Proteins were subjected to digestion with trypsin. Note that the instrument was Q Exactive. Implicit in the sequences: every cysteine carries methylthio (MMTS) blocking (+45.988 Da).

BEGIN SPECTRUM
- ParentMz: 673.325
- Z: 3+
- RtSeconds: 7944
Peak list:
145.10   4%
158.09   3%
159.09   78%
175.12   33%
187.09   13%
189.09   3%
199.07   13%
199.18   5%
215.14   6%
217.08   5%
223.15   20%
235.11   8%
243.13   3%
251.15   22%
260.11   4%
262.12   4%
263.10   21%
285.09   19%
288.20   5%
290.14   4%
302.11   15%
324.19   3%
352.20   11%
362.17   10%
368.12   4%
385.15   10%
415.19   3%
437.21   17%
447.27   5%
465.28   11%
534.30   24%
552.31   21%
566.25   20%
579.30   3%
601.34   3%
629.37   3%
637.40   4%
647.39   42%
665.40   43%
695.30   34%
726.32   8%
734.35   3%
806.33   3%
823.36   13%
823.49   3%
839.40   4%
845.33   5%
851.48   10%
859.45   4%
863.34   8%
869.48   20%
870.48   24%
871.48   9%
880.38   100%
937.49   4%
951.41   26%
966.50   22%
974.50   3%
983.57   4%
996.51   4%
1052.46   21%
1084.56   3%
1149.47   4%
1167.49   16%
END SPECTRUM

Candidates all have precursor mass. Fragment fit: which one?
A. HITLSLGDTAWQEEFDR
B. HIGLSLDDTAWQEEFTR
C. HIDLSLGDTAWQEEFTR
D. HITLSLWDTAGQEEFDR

It's D: HITLSLWDTAGQEEFDR. How many b and y ions does each candidate match? 11 for A, 2 for B, 2 for C and 17 for D.

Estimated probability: 99%
Fragment assignments:
880.38	y7
159.09	immonium W
665.40	b6
647.39	b6-H2O
695.30	y5
175.12	y1
951.41	y8
534.30	b5-H2O
251.15	b2
966.50	b8
1052.46	y9
263.10	FD internal
552.31	b5
566.25	y4
223.15	a2
437.21	y3
1167.49	y10
302.11	WD internal
823.36	y6
199.07	DT-H2O internal
465.28	b4
352.20	b3
851.48	b7
863.34	y7-NH3
235.11	FD-CO internal
215.14	IT internal
447.27	b4-H2O
217.08	DT internal
637.40	a6
290.14	y2
1149.47	y10-H2O
806.33	y6-NH3
158.09	y1-NH3
324.19	b6-H2O++
189.09	DT-CO internal